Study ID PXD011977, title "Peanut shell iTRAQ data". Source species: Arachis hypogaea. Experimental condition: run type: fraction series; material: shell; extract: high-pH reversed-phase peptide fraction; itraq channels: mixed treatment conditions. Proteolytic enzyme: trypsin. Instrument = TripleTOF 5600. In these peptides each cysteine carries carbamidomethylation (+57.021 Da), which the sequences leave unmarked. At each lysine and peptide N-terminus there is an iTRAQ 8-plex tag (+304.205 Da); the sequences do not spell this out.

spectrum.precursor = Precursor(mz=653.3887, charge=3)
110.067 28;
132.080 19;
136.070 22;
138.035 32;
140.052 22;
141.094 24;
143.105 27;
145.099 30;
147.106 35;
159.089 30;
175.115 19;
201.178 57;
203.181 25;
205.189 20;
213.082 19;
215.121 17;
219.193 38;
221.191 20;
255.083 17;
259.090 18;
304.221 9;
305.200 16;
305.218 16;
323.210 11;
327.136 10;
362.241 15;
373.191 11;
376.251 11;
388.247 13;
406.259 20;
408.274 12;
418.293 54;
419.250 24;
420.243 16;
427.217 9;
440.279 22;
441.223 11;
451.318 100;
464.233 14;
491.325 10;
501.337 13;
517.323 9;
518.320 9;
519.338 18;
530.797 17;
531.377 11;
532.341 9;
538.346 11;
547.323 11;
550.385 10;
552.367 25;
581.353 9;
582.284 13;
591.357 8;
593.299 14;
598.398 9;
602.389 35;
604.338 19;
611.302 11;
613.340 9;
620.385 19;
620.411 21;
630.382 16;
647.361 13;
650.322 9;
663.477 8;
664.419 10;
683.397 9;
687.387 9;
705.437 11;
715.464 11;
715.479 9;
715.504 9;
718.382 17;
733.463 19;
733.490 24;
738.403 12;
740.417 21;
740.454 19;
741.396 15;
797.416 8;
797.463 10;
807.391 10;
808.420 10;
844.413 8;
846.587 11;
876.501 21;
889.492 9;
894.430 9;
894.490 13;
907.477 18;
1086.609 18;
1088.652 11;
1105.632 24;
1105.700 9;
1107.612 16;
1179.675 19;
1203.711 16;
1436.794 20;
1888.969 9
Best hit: TLTIIDSGIGMTK (99%)
PTMs: only the fixed ones; Precursor mass error: +3.2 ppm; Explained intensity: 20%; Bonds covered: 9 of 12; Measured neutral mass: 1957.144 Da; Peptide ends: one end was not made by the enzyme
Ions assigned: b1 at 406.259, y1 at 451.318, b2-H2O at 501.337, b2 at 519.338, y2 at 552.367, b3-H2O at 602.389, y9-H2O++ at 604.338, y9++ at 613.340, b3 at 620.385, y3 at 683.397, b4-H2O at 715.464, b4 at 733.463, y4 at 740.417, b8 at 1105.632